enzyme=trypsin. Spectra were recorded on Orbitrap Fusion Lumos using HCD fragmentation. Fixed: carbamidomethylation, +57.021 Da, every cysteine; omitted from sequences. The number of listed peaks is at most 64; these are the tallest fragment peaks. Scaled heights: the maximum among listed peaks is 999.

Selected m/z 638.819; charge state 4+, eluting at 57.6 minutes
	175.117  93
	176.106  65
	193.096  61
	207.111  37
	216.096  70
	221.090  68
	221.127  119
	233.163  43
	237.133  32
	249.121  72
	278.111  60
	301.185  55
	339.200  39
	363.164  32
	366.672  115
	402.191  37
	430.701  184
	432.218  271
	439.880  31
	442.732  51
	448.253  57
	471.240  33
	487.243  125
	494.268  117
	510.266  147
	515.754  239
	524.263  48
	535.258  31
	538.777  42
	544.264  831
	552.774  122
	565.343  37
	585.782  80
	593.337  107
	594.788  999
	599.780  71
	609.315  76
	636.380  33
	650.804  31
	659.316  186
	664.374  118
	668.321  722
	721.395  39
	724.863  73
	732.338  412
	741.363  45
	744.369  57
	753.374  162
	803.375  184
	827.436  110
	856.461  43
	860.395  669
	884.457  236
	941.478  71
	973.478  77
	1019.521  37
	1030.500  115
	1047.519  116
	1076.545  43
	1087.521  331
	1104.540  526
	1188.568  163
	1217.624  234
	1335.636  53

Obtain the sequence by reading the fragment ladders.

The precursor, m/z 638.819 with charge state 4+, has neutral mass 2551.247 Da.

y series (read from the C-terminus; start 19.018, water plus a proton):
y1 175.117: +156.099 = R
y ion 432.218: +257.101 = a gap, perhaps A + W, or C(+57.02) + P, or E + Q
y ion 732.338: +300.120 = a gap, perhaps H + Y, or N + W
y ion 803.375: +71.037 = A
y ion 860.395: +57.020 = G
y ion 973.478: +113.083 = L/I
y ion 1030.500: +57.022 = G
y ion 1087.521: +57.021 = G
y ion 1188.568: +101.047 = T
y ion 1335.636: +147.068 = F
From the final y ion to the whole peptide (MH+): 1216.62 = an unassigned stretch

Stepping through the b ions from the N-terminus, beginning from a proton (1.007):
b ion 494.268: +493.261 = an unassigned stretch
b ion 593.337: +99.069 = V
b ion 664.374: +71.037 = A
b ion 827.436: +163.062 = Y
b ion 884.457: +57.021 = G
b ion 1047.519: +163.062 = Y
b ion 1104.540: +57.021 = G
b ion 1217.624: +113.084 = L/I

Partial sequence: [gap 493.261]VAYGYGLFTGGLGA[gap 300.120][gap 257.101]R. Mass does not tell L from I, so L stands for either.

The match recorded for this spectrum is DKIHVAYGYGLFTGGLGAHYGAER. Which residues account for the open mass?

- DKIH: calculated 493.265, observed 493.261
- HY: calculated 300.122, observed 300.120
- GAE: calculated 257.101, observed 257.101
Calculated mass 2551.261 Da; observed 2551.247 Da.

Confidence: high
Labelled peaks: {"y12 2+": 594.79, "y11 2+": 544.26, "y13 2+": 668.32, "y8": 860.40, "b10": 1104.54, "y6": 732.34, "y11": 1087.52, "y4": 432.22, "y10 2+": 515.75, "b8": 884.46, "b11": 1217.62, "y13-H2O 2+": 659.32, "y8 2+": 430.70, "y7": 803.38, "y12": 1188.57, "y15 2+": 753.37, "y9 2+": 487.24, "b10 2+": 552.77, "internal FT-CO": 221.13, "b6": 664.37, "b4": 494.27, "b9": 1047.52, "y6 2+": 366.67, "y10": 1030.50, "b7": 827.44, "b5": 593.34, "y1": 175.12, "y12-H2O 2+": 585.78, "y9": 973.48, "b11 2+": 609.32, "y14 2+": 724.86, "internal FT": 249.12, "internal TGG": 216.10, "internal YG": 221.09, "internal YG-CO": 193.10, "internal GYG": 278.11, "y15-H2O 2+": 744.37, "y13": 1335.64, "b8 2+": 442.73, "b9 2+": 524.26, "a10": 1076.55, "a8": 856.46, "b3-H2O": 339.20, "y7 2+": 402.19, "a5": 565.34, "a9": 1019.52, "a6": 636.38, "internal FTGG": 363.16, "internal HV": 237.13, "y11-H2O 2+": 535.26}